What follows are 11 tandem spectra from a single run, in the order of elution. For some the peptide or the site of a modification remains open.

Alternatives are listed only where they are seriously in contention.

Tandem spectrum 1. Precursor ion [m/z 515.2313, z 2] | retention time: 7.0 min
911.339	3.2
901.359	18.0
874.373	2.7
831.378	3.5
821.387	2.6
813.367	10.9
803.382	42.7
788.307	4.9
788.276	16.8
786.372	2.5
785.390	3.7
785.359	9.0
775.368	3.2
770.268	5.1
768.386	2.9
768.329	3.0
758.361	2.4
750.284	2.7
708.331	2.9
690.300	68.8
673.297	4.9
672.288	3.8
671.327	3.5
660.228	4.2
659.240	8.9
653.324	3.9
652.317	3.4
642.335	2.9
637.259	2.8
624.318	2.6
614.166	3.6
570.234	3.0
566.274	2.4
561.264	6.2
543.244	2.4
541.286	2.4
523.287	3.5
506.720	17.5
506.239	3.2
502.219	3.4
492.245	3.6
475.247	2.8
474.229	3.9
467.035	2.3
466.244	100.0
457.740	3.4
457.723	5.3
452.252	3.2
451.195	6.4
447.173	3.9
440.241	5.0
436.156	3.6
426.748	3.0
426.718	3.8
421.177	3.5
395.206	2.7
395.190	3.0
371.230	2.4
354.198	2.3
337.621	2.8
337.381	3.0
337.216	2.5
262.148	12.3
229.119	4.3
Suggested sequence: KLES[Phospho]TESR
Match confidence: good, 85%
Also possible: KLEST[Phospho]ESR, speculative, 10%; KLESTES[Phospho]R, speculative, 5%
Same sequence; the site is what is uncertain.
Mods: phosphorylation on S4
Mass error: -5.7 ppm
Stretches of unproven order: T5-E6, S7-R8
Fragment annotation, assuming the first:
466.244 → parent-H3PO4^2
690.300 → y6-H3PO4
803.382 → y7-H3PO4
901.359 → y7
506.720 → parent-NH3^2
788.276 → y6
262.148 → y2
659.240 → y5
451.195 → y7^2
561.264 → y5-H3PO4
770.268 → y6-H2O
474.229 → y4-H2O
492.245 → y4
768.329 → b6
371.230 → b3
354.198 → b3-NH3

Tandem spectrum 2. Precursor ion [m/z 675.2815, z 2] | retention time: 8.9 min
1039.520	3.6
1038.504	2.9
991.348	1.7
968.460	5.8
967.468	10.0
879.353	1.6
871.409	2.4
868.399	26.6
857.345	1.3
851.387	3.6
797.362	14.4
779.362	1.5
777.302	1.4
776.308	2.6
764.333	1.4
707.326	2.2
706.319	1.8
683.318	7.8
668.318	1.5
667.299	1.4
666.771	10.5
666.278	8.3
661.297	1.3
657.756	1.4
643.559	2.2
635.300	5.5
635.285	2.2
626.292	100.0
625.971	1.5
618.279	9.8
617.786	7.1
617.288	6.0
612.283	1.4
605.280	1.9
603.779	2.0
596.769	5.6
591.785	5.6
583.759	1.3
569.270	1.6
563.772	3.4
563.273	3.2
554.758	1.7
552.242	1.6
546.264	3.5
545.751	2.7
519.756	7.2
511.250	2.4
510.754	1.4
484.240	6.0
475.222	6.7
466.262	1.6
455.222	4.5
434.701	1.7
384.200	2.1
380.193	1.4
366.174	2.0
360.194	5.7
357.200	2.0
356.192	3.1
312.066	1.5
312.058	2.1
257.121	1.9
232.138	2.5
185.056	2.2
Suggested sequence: S[Phospho]GSAVANHADQGR
Match confidence: firm, 98%
Mods: phosphorylation on S1
Mass error: -2.7 ppm
Stretches of unproven order: G12-R13
Fragment annotation:
626.292 → parent-H3PO4^2
868.399 → y8
797.362 → y7
666.771 → parent-NH3^2
967.468 → y9
666.278 → parent-H2O^2
683.318 → y6
519.756 → y10^2
475.222 → y4
484.240 → y9^2
360.194 → y3
591.785 → y12^2
455.222 → b6-H3PO4
851.387 → y8-NH3
546.264 → y5
563.772 → y11^2 M+1
563.273 → y11^2
356.192 → int AVAN
1038.504 → y10
232.138 → y2
511.250 → y10-NH3^2
312.058 → b3
706.319 → b8-H3PO4
434.701 → y8^2
554.758 → y11-NH3^2
569.270 → b7-H3PO4
779.362 → y7-H2O
510.754 → y10-H2O^2

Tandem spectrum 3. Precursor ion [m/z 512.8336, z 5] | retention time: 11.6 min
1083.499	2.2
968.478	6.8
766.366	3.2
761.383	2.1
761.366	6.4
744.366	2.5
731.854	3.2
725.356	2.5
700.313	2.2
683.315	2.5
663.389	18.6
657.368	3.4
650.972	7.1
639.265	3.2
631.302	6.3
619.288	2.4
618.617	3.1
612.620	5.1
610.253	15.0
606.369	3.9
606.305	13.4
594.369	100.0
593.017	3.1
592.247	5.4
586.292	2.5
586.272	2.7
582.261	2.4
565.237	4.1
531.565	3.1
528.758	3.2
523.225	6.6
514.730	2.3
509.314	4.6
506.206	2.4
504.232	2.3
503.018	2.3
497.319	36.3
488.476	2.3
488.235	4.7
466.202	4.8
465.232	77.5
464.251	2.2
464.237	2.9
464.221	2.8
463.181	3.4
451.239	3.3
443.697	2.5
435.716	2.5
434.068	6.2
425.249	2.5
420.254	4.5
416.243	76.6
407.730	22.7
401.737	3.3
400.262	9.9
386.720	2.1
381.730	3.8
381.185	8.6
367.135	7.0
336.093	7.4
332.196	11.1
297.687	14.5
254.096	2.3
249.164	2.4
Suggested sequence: DHNVGSPPKSPTHAS[Phospho]PQHTQTEK
Match confidence: tentative, 60%
Also possible: DHNVGSPPKS[Phospho]PTHASPQHTQTEK, speculative, 25%
Same sequence; the site is what is uncertain.
Fragment annotation, assuming the first:
610.253 → b6
606.305 → y5
650.972 → y17^3
367.135 → b3
968.478 → y8
523.225 → b5
592.247 → b6-H2O
466.202 → b4
488.235 → y4-NH3
618.617 → y16^3
531.565 → b15^3
586.272 → y15^3
725.356 → y6-H2O
582.261 → a6

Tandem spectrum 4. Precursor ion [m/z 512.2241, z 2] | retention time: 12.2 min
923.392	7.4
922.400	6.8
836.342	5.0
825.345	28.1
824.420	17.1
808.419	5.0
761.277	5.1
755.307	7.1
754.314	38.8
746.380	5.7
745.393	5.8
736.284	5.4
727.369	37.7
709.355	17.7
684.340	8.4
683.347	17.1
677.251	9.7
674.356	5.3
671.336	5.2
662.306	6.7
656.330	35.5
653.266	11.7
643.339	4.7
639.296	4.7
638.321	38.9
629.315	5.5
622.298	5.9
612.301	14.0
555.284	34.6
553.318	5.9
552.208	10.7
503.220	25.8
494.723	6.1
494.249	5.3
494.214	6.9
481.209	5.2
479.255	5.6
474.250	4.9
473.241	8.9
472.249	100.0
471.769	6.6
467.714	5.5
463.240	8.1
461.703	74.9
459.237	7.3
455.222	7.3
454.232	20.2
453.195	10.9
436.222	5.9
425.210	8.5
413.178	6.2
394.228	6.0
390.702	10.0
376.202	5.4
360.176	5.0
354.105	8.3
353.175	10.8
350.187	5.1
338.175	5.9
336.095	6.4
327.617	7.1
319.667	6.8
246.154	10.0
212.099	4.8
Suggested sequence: TPATT[Phospho]PEAR
Match confidence: good, 95%
Mods: phosphorylation on T5
Mass error: -9.5 ppm
Stretches of unproven order: P6-E7, A8-R9
Fragment annotation:
472.249 → y4
461.703 → y8^2
754.314 → y6
727.369 → y7-H3PO4
656.330 → y6-H3PO4
555.284 → y5-H3PO4
825.345 → y7
503.220 → parent-H2O^2
454.232 → b5-H3PO4
824.420 → y8-H3PO4
653.266 → y5
453.195 → y8-NH3^2
353.175 → b4-H2O
552.208 → b5
246.154 → y2
677.251 → int PATT[Phospho]PE
354.105 → int ATT[Phospho]
463.240 → parent-H3PO4^2
455.222 → y4-NH3
922.400 → y8
336.095 → int ATT[Phospho]-H2O
413.178 → y7^2

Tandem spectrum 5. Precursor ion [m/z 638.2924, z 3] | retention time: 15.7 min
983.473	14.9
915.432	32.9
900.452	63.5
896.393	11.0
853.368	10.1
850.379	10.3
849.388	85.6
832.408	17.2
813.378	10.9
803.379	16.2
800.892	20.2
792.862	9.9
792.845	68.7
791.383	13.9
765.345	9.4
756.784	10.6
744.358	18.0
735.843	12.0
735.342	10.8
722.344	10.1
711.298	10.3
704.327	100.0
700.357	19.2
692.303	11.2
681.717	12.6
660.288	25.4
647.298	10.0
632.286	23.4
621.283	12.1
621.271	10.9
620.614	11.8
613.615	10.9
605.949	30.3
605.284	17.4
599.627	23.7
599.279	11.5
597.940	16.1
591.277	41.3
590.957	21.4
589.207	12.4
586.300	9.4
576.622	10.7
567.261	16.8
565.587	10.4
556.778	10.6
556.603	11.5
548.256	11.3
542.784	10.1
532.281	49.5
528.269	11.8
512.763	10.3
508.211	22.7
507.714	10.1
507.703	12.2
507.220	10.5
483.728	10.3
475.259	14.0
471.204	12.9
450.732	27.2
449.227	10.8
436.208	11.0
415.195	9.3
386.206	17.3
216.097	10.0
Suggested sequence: SQLGAHHTT[Phospho]PVGDGAAGTR
Match confidence: good, 95%
Mods: phosphorylation on T9
Mass error: -1.8 ppm
Stretches of unproven order: S1-Q2, A5-H6, H7-T8, P10-V11, A15-R19
Fragment annotation:
704.327 → y8
849.388 → y17^2
792.845 → y16^2
900.452 → y10
532.281 → y6
915.432 → b9-H3PO4
450.732 → y10^2
660.288 → y13^2
632.286 → parent-H2O^3
605.284 → b11^2
386.206 → b4
832.408 → b8
983.473 → y11-H3PO4
475.259 → y5
507.220 → b9^2
711.298 → b14-NH3^2
216.097 → b2
647.298 → y7

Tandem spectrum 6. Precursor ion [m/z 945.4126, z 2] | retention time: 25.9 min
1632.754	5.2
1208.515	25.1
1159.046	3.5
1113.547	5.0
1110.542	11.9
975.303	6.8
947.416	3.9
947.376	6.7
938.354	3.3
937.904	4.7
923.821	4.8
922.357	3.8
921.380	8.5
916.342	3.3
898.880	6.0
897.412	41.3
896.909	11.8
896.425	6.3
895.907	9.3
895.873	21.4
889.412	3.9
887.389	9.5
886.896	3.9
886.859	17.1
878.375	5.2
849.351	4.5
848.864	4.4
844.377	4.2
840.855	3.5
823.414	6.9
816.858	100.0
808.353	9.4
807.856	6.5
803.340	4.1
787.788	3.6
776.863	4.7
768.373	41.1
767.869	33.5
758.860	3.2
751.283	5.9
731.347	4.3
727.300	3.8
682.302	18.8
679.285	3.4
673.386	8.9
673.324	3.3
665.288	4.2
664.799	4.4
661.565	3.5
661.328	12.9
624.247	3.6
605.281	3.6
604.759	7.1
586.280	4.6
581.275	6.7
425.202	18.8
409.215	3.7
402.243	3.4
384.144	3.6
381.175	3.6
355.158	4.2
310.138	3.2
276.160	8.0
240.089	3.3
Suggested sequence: EQPPTEPGPQSAS[Phospho]EVEK
Match confidence: tentative, 55%
Also possible: EQPPTEPGPQS[Phospho]ASEVEK, speculative, 35%
Same sequence; the site is what is uncertain.
Fragment annotation, assuming the first:
816.858 → y15^2
768.373 → y15-H3PO4^2 M+1
767.869 → y15-H3PO4^2
1208.515 → y11
682.302 → b6
425.202 → int PPTE
1110.542 → y11-H3PO4
808.353 → y15-NH3^2
604.759 → y11^2
807.856 → y15-H2O^2
896.425 → parent-H3PO4^2
731.347 → y7-H3PO4
355.158 → b3
381.175 → int EPGP

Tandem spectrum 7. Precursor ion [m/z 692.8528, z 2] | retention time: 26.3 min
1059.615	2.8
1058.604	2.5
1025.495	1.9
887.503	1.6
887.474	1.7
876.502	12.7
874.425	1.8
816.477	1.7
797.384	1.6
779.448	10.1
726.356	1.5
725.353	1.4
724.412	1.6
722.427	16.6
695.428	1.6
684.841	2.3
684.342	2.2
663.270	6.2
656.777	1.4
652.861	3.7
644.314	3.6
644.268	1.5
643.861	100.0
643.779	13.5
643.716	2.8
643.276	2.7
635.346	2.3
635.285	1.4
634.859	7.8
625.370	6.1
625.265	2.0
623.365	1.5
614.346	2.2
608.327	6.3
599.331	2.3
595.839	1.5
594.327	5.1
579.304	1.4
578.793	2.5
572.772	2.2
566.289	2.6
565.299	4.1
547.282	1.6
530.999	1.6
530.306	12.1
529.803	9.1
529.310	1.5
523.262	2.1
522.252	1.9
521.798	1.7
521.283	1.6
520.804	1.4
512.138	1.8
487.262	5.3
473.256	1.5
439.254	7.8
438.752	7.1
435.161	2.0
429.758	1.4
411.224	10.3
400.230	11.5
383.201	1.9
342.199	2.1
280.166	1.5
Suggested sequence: VELS[Phospho]PGPPKPAGR
Match confidence: firm, 99%
Mods: phosphorylation on S4
Mass error: -0.1 ppm
Stretches of unproven order: V1-E2, P8-K9, P10-R13
Fragment annotation:
643.861 → parent-H3PO4^2
722.427 → y7
876.502 → y9
530.306 → y11-H3PO4^2 M+1
400.230 → y4
411.224 → b4-H3PO4
779.448 → y8
529.803 → y11-H3PO4^2
439.254 → y9^2 M+1
438.752 → y9^2
663.270 → b6
625.370 → y6
594.327 → y12-H3PO4^2
565.299 → b6-H3PO4
1059.615 → y11-H3PO4 M+1
578.793 → y11^2
1058.604 → y11-H3PO4
684.841 → parent-NH3^2 M+1
684.342 → parent-NH3^2
342.199 → b3
435.161 → int LS[Phospho]PG
383.201 → y4-NH3
522.252 → y10^2
1025.495 → y10-H2O
887.503 → b9-H3PO4

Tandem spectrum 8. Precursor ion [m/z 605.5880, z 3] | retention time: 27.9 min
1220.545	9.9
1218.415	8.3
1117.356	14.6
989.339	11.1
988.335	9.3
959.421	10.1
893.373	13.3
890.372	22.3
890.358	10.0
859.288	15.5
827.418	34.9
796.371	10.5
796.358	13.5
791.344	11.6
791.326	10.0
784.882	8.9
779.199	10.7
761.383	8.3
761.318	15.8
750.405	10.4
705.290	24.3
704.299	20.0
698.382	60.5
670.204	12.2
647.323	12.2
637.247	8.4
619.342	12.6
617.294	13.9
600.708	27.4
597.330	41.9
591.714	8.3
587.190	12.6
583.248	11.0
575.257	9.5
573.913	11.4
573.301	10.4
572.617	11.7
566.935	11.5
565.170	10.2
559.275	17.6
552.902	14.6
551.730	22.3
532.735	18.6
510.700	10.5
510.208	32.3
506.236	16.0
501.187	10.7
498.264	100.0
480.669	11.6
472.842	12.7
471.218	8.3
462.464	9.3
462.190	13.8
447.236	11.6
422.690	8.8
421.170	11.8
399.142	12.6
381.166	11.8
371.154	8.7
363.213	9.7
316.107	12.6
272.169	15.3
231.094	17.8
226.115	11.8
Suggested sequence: RFSDS[Phospho]EGEETVPEPR
Match confidence: good, 90%
Also possible: RFS[Phospho]DSEGEETVPEPR, speculative, 5%
Same sequence; the site is what is uncertain.
Mods: phosphorylation on S5
Mass error: -5.4 ppm
Stretches of unproven order: R1-D4, S5-G7, P12-E13, P14-R15
Fragment annotation, assuming the first:
498.264 → y4
698.382 → y6
597.330 → y5
827.418 → y7
510.208 → b9-H3PO4^2
600.708 → b10-H2O^2
704.299 → b6-H3PO4
231.094 → int ET
506.236 → b4
761.318 → b7-H3PO4
859.288 → b7
272.169 → y2
1117.356 → b9
381.166 → b7-H3PO4^2
989.339 → b8 M+1
890.358 → b8-H3PO4
363.213 → a3
575.257 → b5-H3PO4
988.335 → b8
1218.415 → b10

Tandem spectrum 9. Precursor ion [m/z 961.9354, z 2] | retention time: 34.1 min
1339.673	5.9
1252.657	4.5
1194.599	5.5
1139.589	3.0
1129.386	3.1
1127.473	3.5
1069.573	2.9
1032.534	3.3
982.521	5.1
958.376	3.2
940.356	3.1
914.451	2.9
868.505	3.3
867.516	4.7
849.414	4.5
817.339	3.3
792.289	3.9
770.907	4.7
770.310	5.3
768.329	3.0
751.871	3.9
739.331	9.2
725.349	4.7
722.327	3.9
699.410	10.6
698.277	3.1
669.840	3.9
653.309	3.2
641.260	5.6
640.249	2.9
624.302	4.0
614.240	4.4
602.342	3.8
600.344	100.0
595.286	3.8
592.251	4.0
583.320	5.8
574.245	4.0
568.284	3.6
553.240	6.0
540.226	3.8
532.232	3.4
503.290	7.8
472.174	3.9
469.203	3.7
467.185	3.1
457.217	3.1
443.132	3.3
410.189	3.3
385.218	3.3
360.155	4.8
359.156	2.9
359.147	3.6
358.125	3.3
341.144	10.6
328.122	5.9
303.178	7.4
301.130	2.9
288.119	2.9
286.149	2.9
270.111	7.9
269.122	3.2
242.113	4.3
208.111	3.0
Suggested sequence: [Acetyl]-ASSAQSGGSS[Phospho]GGPAVPTVQR
Match confidence: tentative, 60%
Also possible: [Acetyl]-ASSAQSGGS[Phospho]SGGPAVPTVQR, tentative, 40%
Same sequence; the site is what is uncertain.
Fragment annotation, assuming the first:
600.344 → y5
699.410 → y6
341.144 → b4-H2O
270.111 → b3-H2O
503.290 → y4
303.178 → y2
583.320 → y5-NH3
1194.599 → y13-H3PO4
867.516 → y8
614.240 → b7-NH3
574.245 → b6
669.840 → y15-H3PO4^2
469.203 → b5-H2O
385.218 → y3-NH3
958.376 → b12-H3PO4
288.119 → b3
359.156 → b4
286.149 → y2-NH3

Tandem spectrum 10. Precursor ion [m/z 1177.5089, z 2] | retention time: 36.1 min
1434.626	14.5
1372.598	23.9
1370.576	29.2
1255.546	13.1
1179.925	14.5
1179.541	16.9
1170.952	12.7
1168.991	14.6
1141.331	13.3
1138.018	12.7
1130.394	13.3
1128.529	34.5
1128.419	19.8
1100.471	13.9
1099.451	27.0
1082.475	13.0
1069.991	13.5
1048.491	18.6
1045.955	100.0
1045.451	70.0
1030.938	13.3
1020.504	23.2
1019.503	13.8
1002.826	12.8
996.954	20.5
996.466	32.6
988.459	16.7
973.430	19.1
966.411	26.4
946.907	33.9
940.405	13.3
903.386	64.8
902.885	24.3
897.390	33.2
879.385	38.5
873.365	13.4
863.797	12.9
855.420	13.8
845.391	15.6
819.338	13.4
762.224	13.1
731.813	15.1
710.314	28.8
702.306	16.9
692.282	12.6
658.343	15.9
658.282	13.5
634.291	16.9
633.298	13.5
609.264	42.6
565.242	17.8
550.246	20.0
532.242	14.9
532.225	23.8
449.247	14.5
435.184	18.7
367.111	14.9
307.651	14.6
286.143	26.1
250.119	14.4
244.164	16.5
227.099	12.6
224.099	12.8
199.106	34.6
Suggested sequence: YTPTSPSYSPSSPEYTPTS[Phospho]PK
Match confidence: good, 85%
Also possible: YTPTSPSYSPSSPEYTPT[Phospho]SPK, speculative, 5%
Same sequence; the site is what is uncertain.
Mods: phosphorylation on S19
Mass error: -0.3 ppm
Stretches of unproven order: Y1-T2, P3-S5, P6-Y8, P10-S12, P13-E14, P17-S19, P20-K21
Fragment annotation, assuming the first:
1045.955 → y19^2 M+1
1045.451 → y19^2
609.264 → y5
879.385 → b8-H2O
1128.529 → parent-H3PO4^2
897.390 → b8
996.466 → y19-H3PO4^2
1370.576 → y12
710.314 → y6
1099.451 → y9
966.411 → b9-H2O
902.885 → y16^2
550.246 → b5
435.184 → int SPSY
244.164 → y2
532.242 → b5-H2O
1168.991 → parent-NH3^2
873.365 → y7
1255.546 → b12

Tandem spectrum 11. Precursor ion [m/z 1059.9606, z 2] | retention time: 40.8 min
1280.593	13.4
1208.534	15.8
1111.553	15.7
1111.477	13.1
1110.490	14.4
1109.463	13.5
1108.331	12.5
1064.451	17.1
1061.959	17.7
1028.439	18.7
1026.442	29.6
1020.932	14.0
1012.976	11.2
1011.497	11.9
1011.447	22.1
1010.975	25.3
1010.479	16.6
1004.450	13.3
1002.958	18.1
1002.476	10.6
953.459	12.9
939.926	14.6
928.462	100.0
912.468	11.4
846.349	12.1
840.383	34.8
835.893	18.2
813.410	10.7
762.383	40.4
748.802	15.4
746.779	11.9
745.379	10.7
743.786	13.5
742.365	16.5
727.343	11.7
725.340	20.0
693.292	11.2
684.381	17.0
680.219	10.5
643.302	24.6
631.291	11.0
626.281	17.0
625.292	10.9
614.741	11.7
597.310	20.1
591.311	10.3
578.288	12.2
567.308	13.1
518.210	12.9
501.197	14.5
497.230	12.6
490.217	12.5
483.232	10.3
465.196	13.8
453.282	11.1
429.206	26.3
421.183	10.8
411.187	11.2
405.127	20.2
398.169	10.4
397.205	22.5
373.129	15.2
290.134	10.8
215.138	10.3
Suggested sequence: VNQSALEAVT[Phospho]PS[Phospho]PSFQQR
Match confidence: good, 90%
Mods: phosphorylation on T10 and phosphorylation on S12
Mass error: -5.6 ppm
Stretches of unproven order: V1-S4, A5-E7, P11-S12, P13-S14, F15-R18
Fragment annotation:
928.462 → y8-H3PO4
762.383 → y6
840.383 → y15-H3PO4^2
1026.442 → y8
429.206 → b4
1010.975 → parent-H3PO4^2
725.340 → b7-NH3
742.365 → b7
1208.534 → y10-H3PO4
1109.463 → y9-H3PO4
578.288 → y4
912.468 → b9
813.410 → b8

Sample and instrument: The sample was prepared from Homo sapiens. For digestion, trypsin was used. The mass spectrometer used for acquisition was autoflex.